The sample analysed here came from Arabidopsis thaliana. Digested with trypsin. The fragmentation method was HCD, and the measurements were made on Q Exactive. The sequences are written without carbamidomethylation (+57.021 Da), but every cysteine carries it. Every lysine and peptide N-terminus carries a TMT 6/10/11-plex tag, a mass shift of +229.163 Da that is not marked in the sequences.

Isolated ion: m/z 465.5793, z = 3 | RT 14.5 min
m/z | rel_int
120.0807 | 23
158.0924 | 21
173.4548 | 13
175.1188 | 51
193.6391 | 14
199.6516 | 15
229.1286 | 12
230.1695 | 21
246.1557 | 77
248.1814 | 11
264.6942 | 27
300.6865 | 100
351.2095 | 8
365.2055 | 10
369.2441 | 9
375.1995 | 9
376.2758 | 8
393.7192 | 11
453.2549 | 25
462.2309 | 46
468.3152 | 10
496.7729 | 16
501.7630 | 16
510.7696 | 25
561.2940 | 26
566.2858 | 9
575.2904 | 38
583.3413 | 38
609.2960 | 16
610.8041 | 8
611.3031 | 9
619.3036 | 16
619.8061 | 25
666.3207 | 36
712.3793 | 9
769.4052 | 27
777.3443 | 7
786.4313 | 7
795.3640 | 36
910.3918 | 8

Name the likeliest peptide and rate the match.
RVDEGFSEAR
Certainty: secure, 99%

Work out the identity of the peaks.
120.0807: immonium F
158.0924: y1-NH3
175.1188: y1
193.6391: b1 2+
229.1286: y2-NH3
230.1695: tag ion
246.1557: y2
300.6865: b3 2+
365.2055: b4 2+
375.1995: y3
393.7192: b5 2+
462.2309: y4
468.3152: b2-NH3
501.7630: b7-H2O 2+
510.7696: b7 2+
566.2858: b8-H2O 2+
575.2904: b8 2+
583.3413: b3-NH3
609.2960: y5
610.8041: b9 2+
611.3031: b9 2+ 13C
666.3207: y6
712.3793: b4-NH3
769.4052: b5-NH3
786.4313: b5
795.3640: y7
910.3918: y8